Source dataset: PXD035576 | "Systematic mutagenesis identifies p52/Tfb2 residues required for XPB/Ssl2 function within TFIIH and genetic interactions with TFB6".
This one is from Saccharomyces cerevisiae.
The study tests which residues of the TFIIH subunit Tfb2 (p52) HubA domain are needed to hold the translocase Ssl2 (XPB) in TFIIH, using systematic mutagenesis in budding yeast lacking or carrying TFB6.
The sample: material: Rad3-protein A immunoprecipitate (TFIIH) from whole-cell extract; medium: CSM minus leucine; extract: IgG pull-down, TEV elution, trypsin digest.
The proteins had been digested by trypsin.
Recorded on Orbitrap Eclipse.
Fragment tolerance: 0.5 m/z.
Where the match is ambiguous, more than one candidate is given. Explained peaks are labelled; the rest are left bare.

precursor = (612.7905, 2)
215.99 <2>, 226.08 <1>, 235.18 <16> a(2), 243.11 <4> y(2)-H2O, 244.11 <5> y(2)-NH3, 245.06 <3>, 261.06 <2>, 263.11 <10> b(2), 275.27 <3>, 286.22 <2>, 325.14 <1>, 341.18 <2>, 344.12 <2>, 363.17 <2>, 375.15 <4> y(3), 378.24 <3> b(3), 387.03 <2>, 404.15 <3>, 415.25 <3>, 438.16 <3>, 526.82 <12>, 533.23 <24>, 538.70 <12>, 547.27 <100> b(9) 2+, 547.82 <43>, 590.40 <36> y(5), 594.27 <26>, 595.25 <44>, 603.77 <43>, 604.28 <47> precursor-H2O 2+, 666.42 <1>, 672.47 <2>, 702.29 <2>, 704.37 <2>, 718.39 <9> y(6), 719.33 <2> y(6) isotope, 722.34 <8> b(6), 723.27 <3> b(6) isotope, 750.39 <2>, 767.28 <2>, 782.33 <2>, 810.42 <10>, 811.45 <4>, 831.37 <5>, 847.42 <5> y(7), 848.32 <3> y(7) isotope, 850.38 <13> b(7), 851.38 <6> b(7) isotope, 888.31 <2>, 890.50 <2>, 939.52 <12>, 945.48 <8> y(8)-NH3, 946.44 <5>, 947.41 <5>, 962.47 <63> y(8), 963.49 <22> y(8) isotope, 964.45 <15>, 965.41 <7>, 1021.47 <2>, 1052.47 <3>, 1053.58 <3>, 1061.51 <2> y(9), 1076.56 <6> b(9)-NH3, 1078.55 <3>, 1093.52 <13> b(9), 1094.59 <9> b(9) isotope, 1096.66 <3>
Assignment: YVDEQSKNEL
Reliability: high
Mods: none
Chemical formula: C52H81N13O21
Monoisotopic mass: 1223.5670 Da
Precursor error: -0.4 ppm
Explained intensity: 55%
Cleavages seen: 8 of 9
Protein's organism: Saccharomyces cerevisiae
Specificity: one end was not made by the enzyme
Residues the ladder does not order: N8-E9